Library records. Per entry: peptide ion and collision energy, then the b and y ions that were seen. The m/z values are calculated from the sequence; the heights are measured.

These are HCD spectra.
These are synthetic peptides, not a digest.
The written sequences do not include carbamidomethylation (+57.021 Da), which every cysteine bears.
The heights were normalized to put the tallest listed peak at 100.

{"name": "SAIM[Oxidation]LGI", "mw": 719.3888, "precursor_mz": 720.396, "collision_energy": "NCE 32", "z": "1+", "ions": [[159.08, 5.00, "b2+"], [189.12, 4.00, "y2+"], [272.16, 77.98, "b3+"], [302.21, 4.00, "y3+"], [419.20, 100.00, "b4+"], [449.24, 27.00, "y4+"], [532.28, 16.00, "b5+"], [562.33, 4.00, "y5+"], [589.30, 6.00, "b6+"]]}

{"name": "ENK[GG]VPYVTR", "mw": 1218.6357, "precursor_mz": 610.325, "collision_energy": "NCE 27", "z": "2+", "ions": [[175.12, 2.00, "y1+"], [276.17, 4.00, "y2+"], [375.24, 2.00, "y3+"], [486.23, 7.00, "b3+"], [488.78, 5.00, "y7++"], [538.30, 2.00, "y4+"], [545.80, 2.00, "y8++"], [585.30, 5.00, "b4+"], [635.35, 100.00, "y5+"], [734.42, 18.01, "y6+"], [976.56, 4.00, "y7+"]]}

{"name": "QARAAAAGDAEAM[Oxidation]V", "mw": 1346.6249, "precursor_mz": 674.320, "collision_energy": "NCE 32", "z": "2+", "ions": [[200.10, 3.00, "b2+"], [265.12, 100.00, "y2+"], [320.68, 3.00, "b7++"], [336.16, 30.00, "y3+"], [356.20, 6.00, "b3+"], [406.70, 52.00, "b9++"], [427.24, 4.00, "b4+"], [442.22, 66.02, "b10++"], [506.74, 93.99, "b11++"], [542.26, 32.01, "b12++"], [569.32, 21.00, "b6+"], [574.77, 4.00, "y12++"], [615.78, 5.00, "b13++"], [640.35, 24.00, "b7+"], [697.37, 14.00, "b8+"], [812.40, 71.00, "b9+"], [883.44, 40.99, "b10+"], [1012.48, 89.01, "b11+"], [1083.52, 64.99, "b12+"], [1230.55, 3.00, "b13+"]]}

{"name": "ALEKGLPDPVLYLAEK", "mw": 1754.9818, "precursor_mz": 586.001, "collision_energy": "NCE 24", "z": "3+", "ions": [[147.11, 2.00, "y1+"], [185.13, 7.00, "b2+"], [276.16, 2.00, "y2+"], [314.17, 1.00, "b3+"], [347.19, 6.00, "y3+"], [355.22, 2.00, "b7++"], [368.72, 6.00, "y6++"], [412.73, 12.00, "b8++"], [460.28, 9.00, "y4+"], [461.26, 75.98, "b9++"], [466.78, 75.98, "y8++"], [499.29, 1.00, "b5+"], [510.79, 17.00, "b10++"], [567.33, 7.00, "b11++"], [572.82, 10.00, "y10++"], [612.37, 25.00, "b6+"], [623.34, 42.99, "y5+"], [648.86, 2.00, "b12++"], [709.42, 1.00, "b7+"], [721.92, 2.00, "y13++"], [736.42, 100.00, "y6+"], [786.44, 16.00, "y14++"], [824.45, 83.01, "b8+"], [835.49, 13.00, "y7+"], [842.98, 1.00, "y15++"], [921.50, 9.00, "b9+"], [932.55, 20.00, "y8+"], [1020.57, 14.00, "b10+"], [1047.57, 3.00, "y9+"], [1133.66, 2.00, "b11+"], [1144.62, 1.00, "y10+"]]}

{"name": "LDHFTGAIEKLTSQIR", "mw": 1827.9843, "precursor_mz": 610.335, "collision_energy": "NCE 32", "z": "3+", "ions": [[175.12, 13.00, "y1+"], [229.12, 5.00, "b2+"], [288.20, 5.00, "y2+"], [336.16, 3.00, "b6++"], [366.18, 23.00, "b3+"], [416.26, 2.00, "y3+"], [423.26, 12.00, "y7++"], [487.79, 3.00, "y8++"], [503.29, 18.01, "y4+"], [513.25, 7.00, "b4+"], [544.33, 4.00, "y9++"], [556.79, 3.00, "b10++"], [604.34, 100.00, "y5+"], [608.36, 8.00, "y11++"], [613.33, 6.00, "b11++"], [614.29, 3.00, "b5+"], [658.88, 26.00, "y12++"], [671.31, 5.00, "b6+"], [717.43, 66.99, "y6+"], [732.41, 38.99, "y13++"], [742.35, 31.01, "b7+"], [800.94, 8.00, "y14++"], [845.52, 24.00, "y7+"], [855.44, 18.01, "b8+"], [858.46, 6.00, "y15++"], [974.56, 16.00, "y8+"], [984.48, 16.00, "b9+"], [1087.65, 3.00, "y9+"]]}

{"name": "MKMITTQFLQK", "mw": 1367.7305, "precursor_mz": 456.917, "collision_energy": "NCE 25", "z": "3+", "ions": [[147.11, 31.01, "y1+"], [260.14, 8.00, "b2+"], [268.17, 8.00, "y4++"], [275.17, 18.01, "y2+"], [303.16, 5.00, "b5++"], [332.19, 5.00, "y5++"], [353.68, 4.00, "b6++"], [382.72, 9.00, "y6++"], [388.26, 30.00, "y3+"], [391.18, 10.00, "b3+"], [417.71, 3.00, "b7++"], [433.24, 3.00, "y7++"], [504.27, 14.00, "b4+"], [535.32, 100.00, "y4+"], [605.31, 14.00, "b5+"], [619.35, 24.00, "y10++"], [663.38, 39.99, "y5+"], [706.36, 8.00, "b6+"], [764.43, 25.00, "y6+"], [834.42, 7.00, "b7+"], [865.48, 7.00, "y7+"], [981.49, 3.00, "b8+"]]}

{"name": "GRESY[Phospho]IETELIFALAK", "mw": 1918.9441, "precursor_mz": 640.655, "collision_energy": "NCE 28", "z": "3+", "ions": [[147.11, 15.00, "y1+"], [218.15, 12.00, "y2+"], [331.23, 13.00, "y3+"], [402.27, 10.00, "y4+"], [508.71, 9.00, "b8++"], [549.34, 100.00, "y5+"], [662.42, 96.00, "y6+"], [673.23, 47.00, "b5+"], [775.51, 75.98, "y7+"], [786.32, 60.01, "b6+"], [904.55, 37.01, "y8+"], [915.36, 54.98, "b7+"], [1005.60, 42.99, "y9+"], [1016.41, 11.00, "b8+"], [1145.45, 41.99, "b9+"], [1258.54, 13.00, "b10+"]]}

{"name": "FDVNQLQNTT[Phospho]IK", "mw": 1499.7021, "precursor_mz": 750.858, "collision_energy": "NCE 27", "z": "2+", "ions": [[147.11, 37.01, "y1+"], [260.20, 18.01, "y2+"], [263.10, 85.01, "b2+"], [362.17, 32.01, "b3+"], [441.21, 12.00, "y3+"], [476.21, 24.00, "b4+"], [513.26, 3.00, "y8++"], [542.26, 12.00, "y4+"], [570.28, 17.00, "y9++"], [604.27, 36.01, "b5+"], [619.81, 18.99, "y10++"], [656.30, 45.00, "y5+"], [717.36, 20.00, "b6+"], [784.36, 28.00, "y6+"], [845.42, 10.00, "b7+"], [897.44, 100.00, "y7+"], [959.46, 3.00, "b8+"], [1025.50, 20.00, "y8+"], [1060.51, 6.00, "b9+"], [1139.55, 68.99, "y9+"], [1238.61, 15.00, "y10+"], [1353.64, 4.00, "y11+"], [1354.60, 4.00, "b11+"]]}

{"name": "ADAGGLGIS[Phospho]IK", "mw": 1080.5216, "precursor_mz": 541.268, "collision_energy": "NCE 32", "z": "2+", "ions": [[147.11, 17.00, "y1+"], [187.07, 100.00, "b2+"], [258.11, 13.00, "b3+"], [260.20, 17.00, "y2+"], [315.13, 5.00, "b4+"], [372.15, 9.00, "b5+"], [427.20, 18.01, "y3+"], [485.24, 5.00, "b6+"], [597.30, 49.00, "y5+"], [710.38, 17.00, "y6+"], [767.41, 30.00, "y7+"], [824.43, 56.01, "y8+"], [895.46, 26.00, "y9+"], [1010.49, 5.00, "y10+"]]}

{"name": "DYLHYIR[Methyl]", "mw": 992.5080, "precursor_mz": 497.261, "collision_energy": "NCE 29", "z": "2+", "ions": [[189.13, 18.01, "y1+"], [279.10, 47.00, "b2+"], [301.67, 91.02, "y4++"], [302.22, 17.00, "y2+"], [358.22, 52.98, "y5++"], [392.18, 1.00, "b3+"], [439.75, 20.00, "y6++"], [465.28, 73.00, "y3+"], [529.24, 8.00, "b4+"], [602.34, 100.00, "y4+"], [692.30, 3.00, "b5+"], [715.42, 39.99, "y5+"], [805.39, 1.00, "b6+"]]}

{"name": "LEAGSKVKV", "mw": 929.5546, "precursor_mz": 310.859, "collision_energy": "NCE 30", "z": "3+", "ions": [[118.09, 76.51, "y1+"], [237.18, 5.10, "y4++"], [243.13, 31.64, "b2+"], [246.18, 100.00, "y2+"], [280.69, 15.31, "y5++"], [309.20, 55.08, "y6++"], [344.72, 54.10, "y7++"], [345.25, 32.64, "y3+"], [407.25, 2.04, "b8++"], [409.24, 8.16, "y8++"], [473.34, 20.41, "y4+"], [560.38, 22.45, "y5+"], [617.40, 81.64, "y6+"], [688.44, 19.38, "y7+"]]}

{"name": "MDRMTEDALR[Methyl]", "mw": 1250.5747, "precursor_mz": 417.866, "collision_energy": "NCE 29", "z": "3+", "ions": [[189.13, 50.98, "y1+"], [202.09, 2.00, "b3++"], [267.61, 1.00, "b4++"], [302.22, 30.00, "y2+"], [318.14, 1.00, "b5++"], [373.26, 49.00, "y3+"], [403.18, 16.00, "b3+"], [488.28, 62.99, "y4+"], [503.26, 30.00, "y8++"], [534.22, 7.00, "b4+"], [560.77, 100.00, "y9++"], [617.33, 21.00, "y5+"], [635.26, 14.00, "b5+"], [718.37, 11.00, "y6+"], [764.31, 6.00, "b6+"], [849.41, 6.00, "y7+"], [879.33, 6.00, "b7+"]]}